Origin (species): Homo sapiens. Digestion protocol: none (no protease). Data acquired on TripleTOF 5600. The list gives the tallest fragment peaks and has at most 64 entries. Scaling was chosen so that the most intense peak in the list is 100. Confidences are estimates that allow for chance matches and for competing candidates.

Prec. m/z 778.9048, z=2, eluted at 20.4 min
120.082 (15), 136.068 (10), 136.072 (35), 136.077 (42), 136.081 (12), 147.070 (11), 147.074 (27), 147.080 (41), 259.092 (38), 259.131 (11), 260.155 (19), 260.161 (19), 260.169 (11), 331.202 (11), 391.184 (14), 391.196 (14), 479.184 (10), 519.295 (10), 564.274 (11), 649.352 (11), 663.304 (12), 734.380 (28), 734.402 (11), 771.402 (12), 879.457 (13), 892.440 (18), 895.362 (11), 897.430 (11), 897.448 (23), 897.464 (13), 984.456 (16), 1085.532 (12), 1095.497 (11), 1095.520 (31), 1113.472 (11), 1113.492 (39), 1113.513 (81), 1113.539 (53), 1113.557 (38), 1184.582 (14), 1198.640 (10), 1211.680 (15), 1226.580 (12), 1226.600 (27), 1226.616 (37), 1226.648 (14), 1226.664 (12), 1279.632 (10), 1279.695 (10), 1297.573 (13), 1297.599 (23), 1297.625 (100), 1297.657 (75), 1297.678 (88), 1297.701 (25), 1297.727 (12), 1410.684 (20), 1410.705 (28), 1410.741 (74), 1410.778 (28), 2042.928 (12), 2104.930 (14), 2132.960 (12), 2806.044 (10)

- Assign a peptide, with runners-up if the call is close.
  KNYISQYSEIAIQ 0.99

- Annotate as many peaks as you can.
  m/z 1297.625: y11-NH3
m/z 1113.513: b9
m/z 1297.657: b11
m/z 1410.741: b12
m/z 136.077: imm. Y
m/z 1095.520: b9-H2O
m/z 734.380: b6
m/z 147.074: y1
m/z 1226.600: b10
m/z 897.448: b7
m/z 1410.684: y12-H2O
m/z 260.161: y2
m/z 391.196: internal-NYI
m/z 1085.532: a9
m/z 331.202: y3
m/z 519.295: b4
m/z 1279.632: b11-H2O

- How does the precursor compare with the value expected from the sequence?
  From the calculated m/z, 778.9014, an error of +4.4 ppm follows.

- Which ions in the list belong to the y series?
  y1, y2 and y3.